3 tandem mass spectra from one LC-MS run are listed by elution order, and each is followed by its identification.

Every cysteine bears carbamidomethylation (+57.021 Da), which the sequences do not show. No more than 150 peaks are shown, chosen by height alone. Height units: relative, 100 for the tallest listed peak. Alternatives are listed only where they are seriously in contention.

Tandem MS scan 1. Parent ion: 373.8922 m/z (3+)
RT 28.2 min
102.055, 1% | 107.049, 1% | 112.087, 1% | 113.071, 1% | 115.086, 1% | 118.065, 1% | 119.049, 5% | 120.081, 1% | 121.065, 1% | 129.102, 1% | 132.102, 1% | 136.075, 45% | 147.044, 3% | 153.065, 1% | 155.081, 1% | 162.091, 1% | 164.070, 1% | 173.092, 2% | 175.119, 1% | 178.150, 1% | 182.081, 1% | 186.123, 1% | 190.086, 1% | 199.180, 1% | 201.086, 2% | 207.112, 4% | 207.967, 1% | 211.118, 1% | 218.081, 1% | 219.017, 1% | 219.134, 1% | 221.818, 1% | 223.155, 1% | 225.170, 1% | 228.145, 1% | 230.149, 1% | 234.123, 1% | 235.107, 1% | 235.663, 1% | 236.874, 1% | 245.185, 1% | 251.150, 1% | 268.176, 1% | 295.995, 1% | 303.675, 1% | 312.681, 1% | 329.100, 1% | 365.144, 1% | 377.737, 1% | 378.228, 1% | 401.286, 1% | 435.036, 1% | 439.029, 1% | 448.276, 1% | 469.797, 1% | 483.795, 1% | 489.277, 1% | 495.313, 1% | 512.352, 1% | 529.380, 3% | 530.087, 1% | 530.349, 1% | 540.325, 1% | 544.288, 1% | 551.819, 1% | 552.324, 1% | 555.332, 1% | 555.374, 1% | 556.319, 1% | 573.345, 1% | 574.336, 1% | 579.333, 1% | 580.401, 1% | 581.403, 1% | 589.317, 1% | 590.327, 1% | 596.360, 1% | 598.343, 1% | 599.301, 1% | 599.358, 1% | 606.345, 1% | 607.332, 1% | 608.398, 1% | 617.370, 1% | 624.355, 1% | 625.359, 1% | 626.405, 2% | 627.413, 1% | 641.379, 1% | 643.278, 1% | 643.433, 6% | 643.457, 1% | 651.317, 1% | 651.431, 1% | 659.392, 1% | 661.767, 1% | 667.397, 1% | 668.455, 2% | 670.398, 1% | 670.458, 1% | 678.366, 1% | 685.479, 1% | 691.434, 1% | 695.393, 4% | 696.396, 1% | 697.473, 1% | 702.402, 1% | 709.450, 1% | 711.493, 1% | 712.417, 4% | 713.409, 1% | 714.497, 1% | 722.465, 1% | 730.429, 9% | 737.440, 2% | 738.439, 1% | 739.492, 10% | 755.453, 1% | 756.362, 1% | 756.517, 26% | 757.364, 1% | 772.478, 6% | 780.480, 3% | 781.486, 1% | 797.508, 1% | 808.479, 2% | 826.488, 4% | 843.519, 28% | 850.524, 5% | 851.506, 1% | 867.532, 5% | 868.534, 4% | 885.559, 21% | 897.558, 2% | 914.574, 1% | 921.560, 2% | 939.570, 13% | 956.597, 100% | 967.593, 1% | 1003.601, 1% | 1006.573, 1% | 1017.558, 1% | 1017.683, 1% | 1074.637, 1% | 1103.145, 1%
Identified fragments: 132.102 y1; 245.185 y2; 401.286 y3; 529.380 y4; 685.479 y5; 756.517 y6; 885.559 y7; 956.597 y8; 235.107 b2; 512.352 y4-17; 668.455 y5-17; 739.492 y6-17; 939.570 y8-17; 469.797 y8-18(2+); 207.112 a2; 173.092 int(AE-28); 201.086 int(AE); 228.145 int(AR); 102.055 imm. E; 112.087 imm. R-17; 136.075 imm. Y
Peptide call: YAEARKRIL (prob. 99%)
Monoisotopic mass: 1118.6560 Da
Protein: SUZ RNA-binding domain-containing (SZRD1, Q7Z422)
Measured neutral mass: 1118.655 Da
Stretches of unproven order: none

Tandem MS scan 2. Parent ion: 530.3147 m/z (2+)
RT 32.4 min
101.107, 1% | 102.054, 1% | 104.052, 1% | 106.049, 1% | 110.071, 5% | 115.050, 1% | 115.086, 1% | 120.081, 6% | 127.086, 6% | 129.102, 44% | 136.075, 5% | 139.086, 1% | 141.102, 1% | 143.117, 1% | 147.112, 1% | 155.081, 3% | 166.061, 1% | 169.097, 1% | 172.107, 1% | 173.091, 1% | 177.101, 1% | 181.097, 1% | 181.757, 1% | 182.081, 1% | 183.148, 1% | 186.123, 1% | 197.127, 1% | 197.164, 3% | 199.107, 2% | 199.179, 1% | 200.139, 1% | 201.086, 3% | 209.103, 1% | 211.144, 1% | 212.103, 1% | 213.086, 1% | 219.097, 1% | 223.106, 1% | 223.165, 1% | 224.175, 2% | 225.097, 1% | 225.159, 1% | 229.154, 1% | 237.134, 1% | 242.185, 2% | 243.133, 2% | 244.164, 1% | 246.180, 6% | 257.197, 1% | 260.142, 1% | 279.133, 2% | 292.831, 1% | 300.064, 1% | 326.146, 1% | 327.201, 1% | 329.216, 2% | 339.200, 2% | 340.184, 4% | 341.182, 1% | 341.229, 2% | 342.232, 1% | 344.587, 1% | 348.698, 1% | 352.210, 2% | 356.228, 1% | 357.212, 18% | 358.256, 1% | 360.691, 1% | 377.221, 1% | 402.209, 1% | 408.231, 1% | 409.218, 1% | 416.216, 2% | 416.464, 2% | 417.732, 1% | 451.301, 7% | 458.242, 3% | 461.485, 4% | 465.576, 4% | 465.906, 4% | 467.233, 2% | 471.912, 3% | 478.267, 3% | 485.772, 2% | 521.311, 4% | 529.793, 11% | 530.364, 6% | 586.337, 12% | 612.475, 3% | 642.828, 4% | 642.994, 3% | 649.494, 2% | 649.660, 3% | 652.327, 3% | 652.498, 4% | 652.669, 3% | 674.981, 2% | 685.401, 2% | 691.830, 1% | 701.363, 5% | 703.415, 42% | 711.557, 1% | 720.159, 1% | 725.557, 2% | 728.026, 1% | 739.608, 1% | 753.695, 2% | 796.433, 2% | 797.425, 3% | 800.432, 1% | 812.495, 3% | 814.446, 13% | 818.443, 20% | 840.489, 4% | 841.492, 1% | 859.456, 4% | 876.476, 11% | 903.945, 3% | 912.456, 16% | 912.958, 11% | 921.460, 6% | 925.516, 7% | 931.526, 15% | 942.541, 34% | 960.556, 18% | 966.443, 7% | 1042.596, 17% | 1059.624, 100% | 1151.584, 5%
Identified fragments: 246.180 y2; 377.221 y3; 478.267 y4; 703.415 y6; 352.210 y6(2+); 818.443 y7; 931.526 y8; 242.185 b2; 357.212 b3; 814.446 b7; 942.541 b8; 229.154 y2-17; 685.401 y6-18; 800.432 y7-18; 224.175 b2-18; 225.159 b2-17; 339.200 b3-18; 340.184 b3-17; 796.433 b7-18; 797.425 b7-17; 925.516 b8-17; 101.107 a1; 329.216 a3; 521.311 parent-18(2+); 1059.624 parent; 327.201 int(PKT); 341.182 int(DPK); 458.242 int(PKTM); 586.337 int(PKTMK); 104.052 imm. M
Peptide call: KLDPKTMKV (prob. 99%)
Monoisotopic mass: 1058.6158 Da
Protein: Cell division cycle and apoptosis regulator protein 1 (CCAR1, Q8IX12)
Measured neutral mass: 1058.615 Da
Stretches of unproven order: P4-K5

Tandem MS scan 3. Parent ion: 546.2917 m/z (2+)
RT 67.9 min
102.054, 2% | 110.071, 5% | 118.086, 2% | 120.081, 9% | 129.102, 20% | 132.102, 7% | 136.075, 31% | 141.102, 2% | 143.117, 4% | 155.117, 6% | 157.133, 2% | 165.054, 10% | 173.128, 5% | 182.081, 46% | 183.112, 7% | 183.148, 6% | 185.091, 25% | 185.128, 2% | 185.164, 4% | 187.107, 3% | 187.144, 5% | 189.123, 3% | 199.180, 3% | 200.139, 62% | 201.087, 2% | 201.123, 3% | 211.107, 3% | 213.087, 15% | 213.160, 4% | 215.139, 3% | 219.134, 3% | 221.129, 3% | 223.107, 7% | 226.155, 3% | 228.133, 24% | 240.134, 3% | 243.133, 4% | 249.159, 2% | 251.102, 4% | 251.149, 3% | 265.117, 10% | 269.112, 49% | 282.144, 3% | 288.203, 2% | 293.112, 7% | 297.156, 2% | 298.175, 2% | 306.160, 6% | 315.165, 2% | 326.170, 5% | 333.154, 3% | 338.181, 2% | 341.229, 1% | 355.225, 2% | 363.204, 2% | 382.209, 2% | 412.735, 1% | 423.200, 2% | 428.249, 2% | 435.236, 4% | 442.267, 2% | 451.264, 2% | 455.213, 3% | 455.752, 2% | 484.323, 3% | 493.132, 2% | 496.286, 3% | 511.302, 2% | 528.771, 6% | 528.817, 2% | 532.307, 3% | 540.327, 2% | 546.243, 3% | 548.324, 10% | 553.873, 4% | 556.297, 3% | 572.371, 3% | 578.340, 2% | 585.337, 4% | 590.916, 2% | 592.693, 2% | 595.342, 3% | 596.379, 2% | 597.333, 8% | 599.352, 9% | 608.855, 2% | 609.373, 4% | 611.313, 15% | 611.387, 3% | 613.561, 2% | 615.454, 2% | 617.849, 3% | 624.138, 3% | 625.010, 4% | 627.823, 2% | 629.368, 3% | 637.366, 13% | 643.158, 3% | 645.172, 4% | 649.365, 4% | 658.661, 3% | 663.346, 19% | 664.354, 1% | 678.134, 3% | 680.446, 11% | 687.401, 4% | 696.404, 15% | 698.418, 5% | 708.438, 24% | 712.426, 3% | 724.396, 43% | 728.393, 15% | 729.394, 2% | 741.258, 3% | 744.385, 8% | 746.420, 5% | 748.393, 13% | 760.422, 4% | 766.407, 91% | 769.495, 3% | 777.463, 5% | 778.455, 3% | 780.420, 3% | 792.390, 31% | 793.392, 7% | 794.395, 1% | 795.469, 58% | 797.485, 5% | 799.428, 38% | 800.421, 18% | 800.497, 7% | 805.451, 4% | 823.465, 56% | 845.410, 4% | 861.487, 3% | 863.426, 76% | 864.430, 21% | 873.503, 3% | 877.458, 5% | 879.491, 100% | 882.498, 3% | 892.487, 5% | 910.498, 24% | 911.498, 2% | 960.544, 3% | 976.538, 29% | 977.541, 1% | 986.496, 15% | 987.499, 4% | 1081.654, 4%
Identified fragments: 182.081 y1; 269.112 y2; 637.366 y5; 766.407 y6; 879.491 y7; 976.538 y8; 213.087 b2; 326.170 b3; 455.213 b4; 611.313 b5; 306.160 b5(2+); 724.396 b6; 823.465 b7; 910.498 b8; 455.752 b8(2+); 251.102 y2-18; 748.393 y6-18; 861.487 y7-18; 297.156 b5-18(2+); 805.451 b7-18; 892.487 b8-18; 185.091 a2; 298.175 a3; 696.404 a6; 795.469 a7; 882.498 a8; 185.164 int(LV-28); 187.107 int(VS); 213.160 int(LV); 215.139 int(IE-28); 243.133 int(IE); 496.286 int(PIER); 609.373 int(PIERL); 708.438 int(PIERLV); 102.054 imm. E; 136.075 imm. Y; 911.498 b8+i; 977.541 y8+i
Peptide call: DPIERLVSY (prob. 99%)
Monoisotopic mass: 1090.5659 Da
Protein: Heparan sulfate 2-O-sulfotransferase 1 (HS2ST1, Q7LGA3)
Measured neutral mass: 1090.569 Da
Stretches of unproven order: none

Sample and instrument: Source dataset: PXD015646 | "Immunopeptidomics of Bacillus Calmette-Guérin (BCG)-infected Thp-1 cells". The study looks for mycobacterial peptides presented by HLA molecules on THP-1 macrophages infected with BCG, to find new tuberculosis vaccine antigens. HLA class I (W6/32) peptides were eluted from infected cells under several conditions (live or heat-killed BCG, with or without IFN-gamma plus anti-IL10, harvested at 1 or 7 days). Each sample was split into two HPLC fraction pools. Sample conditions: organism: Homo sapiens infected with Mycobacterium bovis BCG; strain: THP-1; material: macrophage-like cells (PMA-differentiated); treatment: infection with BCG-GFP; extract: HLA class I-bound peptides (W6/32 immunoprecipitation); fraction: pooled even HPLC fractions. No enzymatic digestion preceded the measurement of these peptides. MS used: Orbitrap Fusion Lumos.